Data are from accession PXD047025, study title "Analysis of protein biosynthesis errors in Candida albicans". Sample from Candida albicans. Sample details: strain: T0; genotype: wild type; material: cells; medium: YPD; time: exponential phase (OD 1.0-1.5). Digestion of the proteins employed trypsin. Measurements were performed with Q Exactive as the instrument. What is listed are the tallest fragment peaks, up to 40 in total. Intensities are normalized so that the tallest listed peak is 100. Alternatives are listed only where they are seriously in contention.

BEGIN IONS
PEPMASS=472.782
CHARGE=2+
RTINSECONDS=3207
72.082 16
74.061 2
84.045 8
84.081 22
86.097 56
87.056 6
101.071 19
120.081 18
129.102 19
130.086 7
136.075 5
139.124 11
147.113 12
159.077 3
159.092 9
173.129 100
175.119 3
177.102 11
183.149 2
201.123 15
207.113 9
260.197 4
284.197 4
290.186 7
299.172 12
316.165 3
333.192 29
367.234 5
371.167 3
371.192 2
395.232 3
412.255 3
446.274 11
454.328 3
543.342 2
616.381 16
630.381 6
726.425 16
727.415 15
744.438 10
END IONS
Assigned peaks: 84.045: immonium Q-NH3 | 84.081: immonium K-NH3 | 86.097: immonium L/I | 101.071: immonium Q | 129.102: y_1-H2O+ | 130.086: y_1-NH3+ | 147.113: y_1+ | 159.092: immonium W | 173.129: a_2+ | 201.123: b_2+ | 284.197: int GLI | 299.172: int LQG | 316.165: y_2-NH3+ | 333.192: y_2+ | 412.255: int LQGL | 446.274: y_3+ | 616.381: y_5+ | 727.415: y_6-NH3+ | 744.438: y_6+
Putative peptide: SLQGLIWK
Reliability: confident
Chemical formula: C45H73N11O11 | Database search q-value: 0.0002 | Source protein: Enolase-phosphatase E1 (UTR4, Q5AM80) | Residues: 100-107 | Stretches of unproven order: S1-L2, G4-L5